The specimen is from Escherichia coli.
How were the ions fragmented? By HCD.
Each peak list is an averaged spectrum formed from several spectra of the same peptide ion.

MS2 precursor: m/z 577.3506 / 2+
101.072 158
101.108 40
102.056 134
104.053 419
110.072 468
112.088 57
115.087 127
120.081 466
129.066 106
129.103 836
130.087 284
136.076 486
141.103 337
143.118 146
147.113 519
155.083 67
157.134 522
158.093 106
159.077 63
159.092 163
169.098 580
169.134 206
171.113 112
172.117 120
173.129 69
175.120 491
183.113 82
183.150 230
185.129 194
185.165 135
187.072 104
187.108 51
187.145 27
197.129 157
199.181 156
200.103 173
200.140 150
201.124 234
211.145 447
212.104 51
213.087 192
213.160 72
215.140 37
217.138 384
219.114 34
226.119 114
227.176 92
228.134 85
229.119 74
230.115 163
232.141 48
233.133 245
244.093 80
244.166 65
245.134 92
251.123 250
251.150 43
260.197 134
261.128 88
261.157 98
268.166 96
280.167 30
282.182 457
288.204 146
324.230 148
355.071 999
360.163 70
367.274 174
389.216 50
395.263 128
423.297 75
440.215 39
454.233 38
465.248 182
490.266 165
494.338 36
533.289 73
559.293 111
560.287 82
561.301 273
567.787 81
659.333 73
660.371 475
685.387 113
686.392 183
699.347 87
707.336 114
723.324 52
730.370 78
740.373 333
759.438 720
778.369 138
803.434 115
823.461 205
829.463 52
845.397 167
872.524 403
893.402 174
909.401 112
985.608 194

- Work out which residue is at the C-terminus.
  It is lysine (K).

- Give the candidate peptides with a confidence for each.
  APLIVVATQGGK (confidence 0.99)

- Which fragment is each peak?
  imm(Q) (101.072), imm(K) (101.108), y1-H2O (129.103), y1-NH3 (130.087), a2 (141.103), y1 (147.113), b2 (169.098), y2-NH3 (187.108), y3 (261.157), b3 (282.182), int(PLI) (324.230), a4 (367.274), y4 (389.216), b4 (395.263), int(PLIV) (423.297), y5 (490.266), b5 (494.338), y6 (561.301), y7 (660.371), y8 (759.438), y9 (872.524), y10 (985.608)

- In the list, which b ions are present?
  b2, b3, b4 and b5.